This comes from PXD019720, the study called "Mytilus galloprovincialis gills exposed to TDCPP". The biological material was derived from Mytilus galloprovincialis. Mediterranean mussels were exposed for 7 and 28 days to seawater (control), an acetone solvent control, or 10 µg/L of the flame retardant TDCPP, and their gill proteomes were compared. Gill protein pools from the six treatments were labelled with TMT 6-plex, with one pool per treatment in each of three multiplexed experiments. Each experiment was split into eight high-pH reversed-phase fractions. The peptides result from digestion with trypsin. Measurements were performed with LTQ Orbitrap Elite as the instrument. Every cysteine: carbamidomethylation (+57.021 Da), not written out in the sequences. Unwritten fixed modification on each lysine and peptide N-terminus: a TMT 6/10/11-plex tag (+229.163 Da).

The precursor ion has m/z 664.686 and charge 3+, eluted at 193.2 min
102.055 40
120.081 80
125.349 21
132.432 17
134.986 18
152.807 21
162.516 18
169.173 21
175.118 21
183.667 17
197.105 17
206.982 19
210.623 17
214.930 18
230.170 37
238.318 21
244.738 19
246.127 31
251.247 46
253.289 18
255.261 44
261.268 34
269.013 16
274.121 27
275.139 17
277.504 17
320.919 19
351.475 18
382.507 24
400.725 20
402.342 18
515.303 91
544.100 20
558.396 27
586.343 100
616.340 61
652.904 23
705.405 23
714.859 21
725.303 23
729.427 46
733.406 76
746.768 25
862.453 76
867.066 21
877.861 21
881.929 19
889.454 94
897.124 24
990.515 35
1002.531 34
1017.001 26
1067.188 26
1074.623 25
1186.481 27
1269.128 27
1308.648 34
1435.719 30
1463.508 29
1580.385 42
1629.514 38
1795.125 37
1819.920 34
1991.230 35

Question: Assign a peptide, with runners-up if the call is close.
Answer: IGDAFEQLCLLQEAR
Estimated confidence: almost certain, 99%
Lower-ranked matches: none

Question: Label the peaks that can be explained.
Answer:
mz,ion
102.055,Imm-E
120.081,Imm-F
175.118,y1+
230.170,whole tag
515.303,b3+
586.343,b4+
616.340,y5+
729.427,y6+
733.406,b5+
862.453,b6+
889.454,y7+
990.515,b7+
1002.531,y8+